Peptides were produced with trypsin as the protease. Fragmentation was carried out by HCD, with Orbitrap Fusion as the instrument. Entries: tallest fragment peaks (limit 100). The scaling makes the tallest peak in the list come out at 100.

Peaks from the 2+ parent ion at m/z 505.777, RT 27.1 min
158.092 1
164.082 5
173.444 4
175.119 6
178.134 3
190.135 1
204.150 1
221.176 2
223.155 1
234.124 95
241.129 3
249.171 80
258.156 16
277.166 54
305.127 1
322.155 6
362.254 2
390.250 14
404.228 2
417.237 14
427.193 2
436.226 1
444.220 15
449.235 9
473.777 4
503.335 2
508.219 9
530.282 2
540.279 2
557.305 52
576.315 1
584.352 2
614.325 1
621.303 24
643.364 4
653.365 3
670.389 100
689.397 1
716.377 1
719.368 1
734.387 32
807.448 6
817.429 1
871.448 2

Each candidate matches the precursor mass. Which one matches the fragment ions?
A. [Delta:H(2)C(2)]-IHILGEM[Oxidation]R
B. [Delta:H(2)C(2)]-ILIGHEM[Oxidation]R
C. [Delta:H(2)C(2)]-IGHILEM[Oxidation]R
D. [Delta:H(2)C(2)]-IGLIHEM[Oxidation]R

A, [Delta:H(2)C(2)]-IHILGEM[Oxidation]R. Matched fragment ions of the b and y series: 11 for A, 5 for B, 5 for C and 5 for D.

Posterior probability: 85%
Peak assignments: y1-17 at 158.092, y1 at 175.119, a2 at 249.171, y2-64 at 258.156, b2 at 277.166, y2-17 at 305.127, y2 at 322.155, a3 at 362.254, b3 at 390.250, y7-64^2+ at 404.228, y7^2+ at 436.226, y4-64 at 444.220, prec-64^2+ at 473.777, b4 at 503.335, y4 at 508.219, y5-64 at 557.305, y5 at 621.303, y6-64 at 670.389, b6 at 689.397, y6-18 at 716.377, y6 at 734.387, y7-64 at 807.448, y7 at 871.448